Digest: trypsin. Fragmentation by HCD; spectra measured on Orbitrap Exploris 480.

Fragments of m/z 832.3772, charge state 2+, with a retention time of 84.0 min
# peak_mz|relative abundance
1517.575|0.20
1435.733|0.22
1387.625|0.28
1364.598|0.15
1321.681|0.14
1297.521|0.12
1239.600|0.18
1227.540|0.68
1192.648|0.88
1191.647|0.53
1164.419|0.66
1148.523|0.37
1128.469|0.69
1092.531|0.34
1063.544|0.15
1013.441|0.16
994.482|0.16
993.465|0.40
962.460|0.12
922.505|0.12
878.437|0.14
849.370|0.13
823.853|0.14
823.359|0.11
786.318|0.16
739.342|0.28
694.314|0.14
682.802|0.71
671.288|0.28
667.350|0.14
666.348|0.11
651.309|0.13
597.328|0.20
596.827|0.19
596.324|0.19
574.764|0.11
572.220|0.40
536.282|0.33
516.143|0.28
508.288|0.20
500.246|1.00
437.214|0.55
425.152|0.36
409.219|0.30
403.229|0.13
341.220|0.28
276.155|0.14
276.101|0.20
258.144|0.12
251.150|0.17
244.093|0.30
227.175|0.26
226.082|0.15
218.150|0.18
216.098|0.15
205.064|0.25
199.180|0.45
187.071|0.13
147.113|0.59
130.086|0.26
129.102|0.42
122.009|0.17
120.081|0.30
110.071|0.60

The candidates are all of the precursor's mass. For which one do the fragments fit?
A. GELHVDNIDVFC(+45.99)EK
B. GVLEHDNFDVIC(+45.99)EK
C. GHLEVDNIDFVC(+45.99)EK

Candidate A, GELHVDNIDVFC(+45.99)EK. Ion types: b and y; matched: 20 for A, 8 for B and 14 for C.

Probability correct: 99%
Peak annotations: 110.07 immonium H, 120.08 immonium F, 129.10 y1-H2O, 130.09 y1-NH3, 147.11 y1, 187.07 b2, 251.15 internal LH, 258.14 y2-H2O, 276.16 y2, 409.22 a4, 425.15 y3, 437.21 b4, 508.29 a5, 536.28 b5, 572.22 y4, 651.31 b6, 671.29 y5, 682.80 y11++, 739.34 y12++, 786.32 y6, 878.44 b8, 993.47 b9, 1013.44 y8, 1092.53 b10, 1128.47 y9, 1227.54 y10, 1239.60 b11, 1364.60 y11